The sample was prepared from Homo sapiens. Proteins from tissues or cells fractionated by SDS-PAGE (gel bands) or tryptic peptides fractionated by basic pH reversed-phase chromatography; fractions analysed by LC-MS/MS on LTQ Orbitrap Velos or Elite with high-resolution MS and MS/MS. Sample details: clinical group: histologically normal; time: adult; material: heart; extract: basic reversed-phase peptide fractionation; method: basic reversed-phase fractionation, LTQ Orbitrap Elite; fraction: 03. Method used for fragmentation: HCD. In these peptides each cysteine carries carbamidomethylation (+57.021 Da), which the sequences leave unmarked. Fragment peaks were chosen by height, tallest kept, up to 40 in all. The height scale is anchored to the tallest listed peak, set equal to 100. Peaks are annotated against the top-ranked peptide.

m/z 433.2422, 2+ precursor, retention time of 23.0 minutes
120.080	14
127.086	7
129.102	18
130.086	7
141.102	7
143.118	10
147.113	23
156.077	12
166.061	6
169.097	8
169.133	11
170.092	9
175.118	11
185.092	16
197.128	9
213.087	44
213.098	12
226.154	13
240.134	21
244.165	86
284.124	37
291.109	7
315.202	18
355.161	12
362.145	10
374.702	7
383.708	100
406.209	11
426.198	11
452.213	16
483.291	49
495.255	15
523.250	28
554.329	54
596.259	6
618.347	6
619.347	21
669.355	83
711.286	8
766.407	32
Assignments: 147.113 [y1] | 244.165 [y2] | 315.202 [y3] | 483.291 [y5] | 554.329 [y6] | 669.355 [y7] | 766.407 [y8] | 383.708 [y8(2+)] | 197.128 [b2] | 129.102 [y1-H2O] | 130.086 [y1-NH3] | 226.154 [y2-H2O] | 374.702 [y8-H2O(2+)] | 169.133 [a2] | 141.102 [AP-CO internal] | 169.097 [AP internal] | 185.092 [PD-CO internal] | 213.087 [PD internal] | 240.134 [APA internal] | 284.124 [PDA internal] | 355.161 [DAPA internal] | 452.213 [PDAPA internal] | 523.250 [PDAPAA internal]
Potential peptides: {"VPDAPAAPK": 0.99}
Modifications: none | Elemental formula: C39H64N10O12 | Theoretical neutral mass: 864.4705 Da | Error: -0.8 ppm | Protein match: Myosin-binding protein C, cardiac-type (MYBPC3, Q14896) | Position in protein: 771-779 | Organism: Homo sapiens | Order not shown by the fragments: P5-A6